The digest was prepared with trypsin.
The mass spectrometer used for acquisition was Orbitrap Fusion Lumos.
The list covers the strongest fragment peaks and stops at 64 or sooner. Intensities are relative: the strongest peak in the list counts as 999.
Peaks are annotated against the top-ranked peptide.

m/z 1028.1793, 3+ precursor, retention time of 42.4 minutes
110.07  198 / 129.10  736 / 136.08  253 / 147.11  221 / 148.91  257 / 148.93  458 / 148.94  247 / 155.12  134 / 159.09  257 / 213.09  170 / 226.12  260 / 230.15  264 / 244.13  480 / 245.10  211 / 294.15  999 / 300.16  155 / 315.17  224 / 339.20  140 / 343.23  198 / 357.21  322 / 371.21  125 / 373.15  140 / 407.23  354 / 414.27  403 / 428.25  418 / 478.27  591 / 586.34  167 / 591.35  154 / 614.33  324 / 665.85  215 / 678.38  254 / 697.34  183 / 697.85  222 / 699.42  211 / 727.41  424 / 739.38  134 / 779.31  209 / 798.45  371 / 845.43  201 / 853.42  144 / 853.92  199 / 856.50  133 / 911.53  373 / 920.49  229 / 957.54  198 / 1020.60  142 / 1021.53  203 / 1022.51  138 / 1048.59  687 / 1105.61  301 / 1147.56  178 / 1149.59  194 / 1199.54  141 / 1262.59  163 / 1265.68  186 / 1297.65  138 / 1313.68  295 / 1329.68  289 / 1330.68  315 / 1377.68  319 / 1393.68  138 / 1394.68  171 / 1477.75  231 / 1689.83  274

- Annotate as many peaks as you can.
  147.11 [y1 +K], 294.15 [y2 +M(+15.99)], 407.23 [y3 +I], 478.27 [y4 +A], 591.35 [y5 +I], 678.38 [y6 +S], 920.49 [y8 +NQ], 1021.53 [y9 +T], 1149.59 [y10 +Q], 1393.68 [y12 +PM(+15.99)], 697.34 [y12++], 244.13 [b2 +KD], 357.21 [b3 +L], 428.25 [b4 +A], 614.33 [b5 +W], 727.41 [b6 +I], 798.45 [b7 +A], 911.53 [b8 +L], 1048.59 [b9 +H], 1105.61 [b10 +G], 1477.75 [b14], 739.38 [b14++], 1689.83 [b16 +PD], 845.43 [b16++], 129.10 [y1-H2O], 230.15 [y2-CH4SO], 343.23 [y3-CH4SO], 414.27 [y4-CH4SO], 957.54 [y9-CH4SO], 1329.68 [y12-CH4SO], 226.12 [b2-H2O], 339.20 [b3-H2O], 586.34 [a5], 699.42 [a6], 1020.60 [a9], 213.09 [int(PD)], 245.10 [int(PM(+15.99))], 300.16 [int(DLA)], 371.21 [int(LAW)], 373.15 [int(PM(+15.99)Q)], 110.07 [H immonium], 159.09 [W immonium], 697.85 [y12++ iso1], 1330.68 [y12-CH4SO iso1], 1394.68 [y12 iso1]

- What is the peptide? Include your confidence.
  #1 KDLAWIALHGPMGSPDPM(+15.99)QTNQSIAIM(+15.99)K (confidence 0.98)

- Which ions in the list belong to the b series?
  b2, b3, b4, b5, b6, b7, b8, b9, b10, b14 and b16.

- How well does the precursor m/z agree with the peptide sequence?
  The calculated m/z is 1028.1768, so the error is +2.4 ppm.